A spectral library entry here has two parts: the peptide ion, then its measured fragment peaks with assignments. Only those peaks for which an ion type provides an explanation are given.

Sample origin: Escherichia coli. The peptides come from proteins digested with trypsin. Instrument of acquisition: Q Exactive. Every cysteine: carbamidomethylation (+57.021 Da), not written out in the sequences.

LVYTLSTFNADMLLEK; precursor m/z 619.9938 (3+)
104.053,7 [imm. M]
120.081,100 [imm. F]
129.102,11 [y1-H2O]
130.086,8 [y1-NH3]
136.076,27 [imm. Y]
147.113,11 [y1]
158.092,3 [int NA-CO]
185.165,49 [a2]
186.087,7 [int NA]
187.071,3 [int AD]
187.144,10 [int TL-CO]
199.180,6 [int LL-CO]
201.123,4 [int LS]
213.160,20 [b2]
215.139,5 [int TL]
219.080,2 [int DM-CO]
221.128,7 [int TF-CO]
227.175,4 [int LL]
237.123,9 [int YT-CO]
243.134,3 [int LE]
245.132,3 [int ML]
247.075,7 [int DM]
247.107,13 [int YT-H2O]
249.123,5 [int TF]
258.145,11 [y2-H2O]
262.118,7 [int FN]
265.118,8 [int YT]
276.155,11 [y2]
301.114,5 [int NAD]
318.112,5 [int ADM]
360.159,6 [int DML]
389.239,13 [y3]
431.196,3 [int ADML]
432.155,5 [int NADM]
459.261,3 [b4-H2O]
477.271,7 [b4]
502.323,7 [y4]
572.346,3 [b5-H2O]
633.365,7 [y5]
748.391,14 [y6]
819.428,12 [y7]
916.446,3 [y8-NH3]
933.470,13 [y8]
1080.536,4 [y9]
Chance of being right: 0.99

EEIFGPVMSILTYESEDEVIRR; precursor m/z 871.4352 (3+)
102.055,10 [a1]
112.087,4 [imm. R-NH3]
120.081,55 [imm. F]
127.087,8 [int GP-CO]
136.076,8 [imm. Y]
155.082,16 [int GP]
157.108,3 [y1-H2O]
169.134,29 [int PV-CO]
173.129,7 [int SI-CO]
175.119,27 [y1]
197.129,17 [int PV]
201.124,5 [int SI]
205.097,4 [int FG]
215.139,5 [int LT]
219.080,3 [int MS]
231.098,39 [a2]
233.165,8 [int IF-CO]
241.082,28 [b2-H2O]
254.150,11 [int GPV]
259.092,100 [b2]
261.159,5 [int IF]
354.166,14 [b3-H2O]
372.177,15 [b3]
576.267,3 [b5]
654.405,3 [y5-H2O]
655.391,3 [y5-NH3]
672.415,12 [y5]
755.379,7 [y12++]
787.441,3 [y6]
811.924,3 [y13++]
855.438,16 [y14++]
920.959,27 [y15++]
970.492,8 [y16++]
1003.515,5 [y8]
1019.020,47 [y17++]
1038.523,5 [y18-H2O++]
1047.530,72 [y18++]
1121.064,62 [y19++]
1177.605,8 [y20++]
1379.647,3 [y11-NH3]
1396.663,3 [y11]
Chance of being right: 0.99

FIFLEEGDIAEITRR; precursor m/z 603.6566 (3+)
120.081,24 [imm. F]
175.119,5 [y1]
233.165,55 [a2]
261.160,21 [b2]
390.202,2 [int FLE]
408.228,4 [b3]
429.762,17 [y7++]
515.785,9 [y9++]
528.326,2 [y4-NH3]
580.307,19 [y10++]
635.820,3 [y11-H2O++]
636.325,3 [y11-H2O++ isotope]
644.828,28 [y11++]
701.371,27 [y12++]
728.406,5 [y6-NH3]
774.904,100 [y13++]
831.445,4 [y14++]
831.948,4 [y14++ isotope]
841.492,2 [y7-NH3]
858.515,3 [y7]
1013.536,3 [y9-NH3]
1271.621,3 [y11-NH3]
Chance of being right: 0.99

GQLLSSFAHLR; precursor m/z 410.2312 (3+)
110.072,99 [imm. H]
120.081,100 [imm. F]
158.093,15 [a2]
169.061,54 [b2-NH3]
175.119,78 [y1]
186.087,86 [b2]
251.150,13 [int HL]
271.176,13 [a3]
288.203,25 [y2]
299.172,14 [b3]
322.187,28 [y5++]
365.704,23 [y6++]
425.262,33 [y3]
496.299,41 [y4]
643.367,22 [y5]
730.400,19 [y6]
817.431,68 [y7]
Chance of being right: 0.99